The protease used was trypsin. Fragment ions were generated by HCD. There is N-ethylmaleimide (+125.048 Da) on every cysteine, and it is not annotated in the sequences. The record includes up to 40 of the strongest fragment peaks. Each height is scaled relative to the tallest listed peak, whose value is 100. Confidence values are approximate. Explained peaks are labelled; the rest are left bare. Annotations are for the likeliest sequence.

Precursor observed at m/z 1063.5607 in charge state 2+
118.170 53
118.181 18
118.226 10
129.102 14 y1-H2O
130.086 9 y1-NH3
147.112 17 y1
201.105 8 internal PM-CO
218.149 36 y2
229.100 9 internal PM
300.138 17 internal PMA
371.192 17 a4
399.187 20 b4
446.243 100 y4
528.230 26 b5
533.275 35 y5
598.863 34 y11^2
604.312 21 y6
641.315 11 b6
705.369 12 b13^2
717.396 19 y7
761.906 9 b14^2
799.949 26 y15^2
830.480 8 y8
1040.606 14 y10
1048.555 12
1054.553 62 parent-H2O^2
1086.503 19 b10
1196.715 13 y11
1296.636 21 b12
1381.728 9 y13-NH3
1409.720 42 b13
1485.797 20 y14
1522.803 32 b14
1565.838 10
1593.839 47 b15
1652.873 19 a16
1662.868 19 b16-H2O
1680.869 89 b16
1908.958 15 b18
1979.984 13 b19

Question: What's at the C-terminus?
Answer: K (lysine).

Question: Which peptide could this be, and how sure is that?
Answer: (pyro)-QSSLELSSDRPIILASPMAK (0.99)

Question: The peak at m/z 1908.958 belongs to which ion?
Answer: That peak, m/z 1908.958, is b18: the first 18 residues (QSSLELSSDRPIILASPM), charge 1+.

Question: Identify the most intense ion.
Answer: m/z 446.243 is identified as y4, representing the last 4 residues (PMAK), charge 1+.